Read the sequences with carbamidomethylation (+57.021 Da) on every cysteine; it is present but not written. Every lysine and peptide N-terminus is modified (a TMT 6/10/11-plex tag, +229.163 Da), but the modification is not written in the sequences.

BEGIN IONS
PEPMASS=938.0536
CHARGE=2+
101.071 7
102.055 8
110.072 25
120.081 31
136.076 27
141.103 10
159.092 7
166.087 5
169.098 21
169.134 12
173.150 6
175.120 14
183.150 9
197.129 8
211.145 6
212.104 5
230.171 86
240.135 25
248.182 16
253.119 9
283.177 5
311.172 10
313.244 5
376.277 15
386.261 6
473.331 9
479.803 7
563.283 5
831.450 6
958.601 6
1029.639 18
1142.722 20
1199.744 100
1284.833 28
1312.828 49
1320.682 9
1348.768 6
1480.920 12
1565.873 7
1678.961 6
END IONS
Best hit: ELKEALGIPAAASF 99%
PTMs: only the fixed ones | Formula: C81[13C]8H145N17[15N]2O24 | Calculated mass: 1874.0919 Da | Error: +0.4 ppm | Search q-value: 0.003 | Protein: Bifunctional purine biosynthesis protein ATIC (ATIC, P31939) | Residues: 252-265 | Organism: Homo sapiens | Measured neutral mass: 1874.093 Da | Order not fixed by the main ion series: E1-E4, P9-A10
Explained peaks: 166.087 = y1, 253.119 = y2, 563.283 = y6, 958.601 = b4, 1029.639 = b5, 1142.722 = b6, 1199.744 = b7, 1312.828 = b8, 1480.920 = b10, 1284.833 = a8, 240.135 = internal-PAA, 311.172 = internal-PAAA, 102.055 = immonium E, 120.081 = immonium F, 230.171 = intact tag

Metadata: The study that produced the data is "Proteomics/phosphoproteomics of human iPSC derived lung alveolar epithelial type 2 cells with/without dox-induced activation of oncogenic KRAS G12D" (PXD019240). Taxonomy: Homo sapiens. Experimental condition: strain: iPSC line with NKX2-1 GFP and SFTPC tdTomato reporters; material: iPSC-derived alveolar epithelial type 2 cells; genotype: doxycycline-inducible KRAS G12D in AAVS1; extract: whole proteome; tmt mix: doxycycline vs vehicle. Digestion: trypsin. The experiment used Q Exactive HF-X as its mass spectrometer. The peak lists were processed by MaxQuant, which moves fragments of known charge to their 1+ m/z.